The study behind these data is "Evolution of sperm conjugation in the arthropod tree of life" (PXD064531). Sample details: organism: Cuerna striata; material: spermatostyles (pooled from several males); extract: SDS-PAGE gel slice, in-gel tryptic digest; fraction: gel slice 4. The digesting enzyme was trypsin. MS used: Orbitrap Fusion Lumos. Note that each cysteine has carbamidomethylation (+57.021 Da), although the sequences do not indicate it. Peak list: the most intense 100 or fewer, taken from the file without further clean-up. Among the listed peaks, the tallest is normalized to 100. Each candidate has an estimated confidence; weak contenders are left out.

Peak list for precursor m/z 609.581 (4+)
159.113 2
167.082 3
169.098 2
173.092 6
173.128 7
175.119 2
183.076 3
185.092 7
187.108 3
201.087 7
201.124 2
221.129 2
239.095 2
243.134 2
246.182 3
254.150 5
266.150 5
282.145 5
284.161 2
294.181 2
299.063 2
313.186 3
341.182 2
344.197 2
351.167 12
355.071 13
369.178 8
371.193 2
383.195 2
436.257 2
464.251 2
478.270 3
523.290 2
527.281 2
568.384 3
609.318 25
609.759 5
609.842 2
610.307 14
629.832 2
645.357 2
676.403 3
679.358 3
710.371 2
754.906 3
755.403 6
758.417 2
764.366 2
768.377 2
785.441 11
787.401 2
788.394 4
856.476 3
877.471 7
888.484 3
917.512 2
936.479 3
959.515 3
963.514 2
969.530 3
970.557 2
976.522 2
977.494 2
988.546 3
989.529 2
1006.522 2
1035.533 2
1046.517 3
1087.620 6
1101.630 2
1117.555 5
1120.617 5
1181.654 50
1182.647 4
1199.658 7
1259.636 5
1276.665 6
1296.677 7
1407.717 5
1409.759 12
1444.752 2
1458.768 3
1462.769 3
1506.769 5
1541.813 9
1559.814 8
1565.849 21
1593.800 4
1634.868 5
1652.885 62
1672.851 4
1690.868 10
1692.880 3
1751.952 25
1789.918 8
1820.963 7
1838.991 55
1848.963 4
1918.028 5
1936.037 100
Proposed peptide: EAVSIPSVSGVIDHRPDVVTMVK
Probability correct: 0.99
Calculated monoisotopic mass: 2434.2890 Da | Bond coverage: 13 of 22 | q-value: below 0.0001 | Source protein: Peptidase M20 dimerisation domain-containing protein (g.19007, A0A1B6EJU9) | Residues: 27-49 | Order not shown by the fragments: E1-A2, V3-I5, G10-V11, H14-R15, P16-D17, T20-M21, V22-K23
Identified fragments: VS-CO internal at 159.113; PS-H2O internal at 167.082; VS-H2O internal at 169.098; a2 at 173.092; SI-CO internal at 173.128; b2-H2O at 183.076; PS internal at 185.092; VS internal at 187.108; b2 at 201.087; SI internal at 201.124; y2 at 246.182; PSV-H2O internal at 266.150; b3-H2O at 282.145; PSV internal at 284.161; b4-H2O at 369.178; PSVS internal at 371.193; y4 at 478.270; PSVSGV internal at 527.281; y6 at 676.403; y8 at 888.484; y18-H2O^2+ at 959.515; y10 at 1181.654; y10 isotope at 1182.647; y11 at 1296.677; y12 at 1409.759; y14 at 1565.849; y15-H2O at 1634.868; y15 at 1652.885; y16 at 1751.952; y17-H2O at 1820.963; y17 at 1838.991; y18-H2O at 1918.028; y18 at 1936.037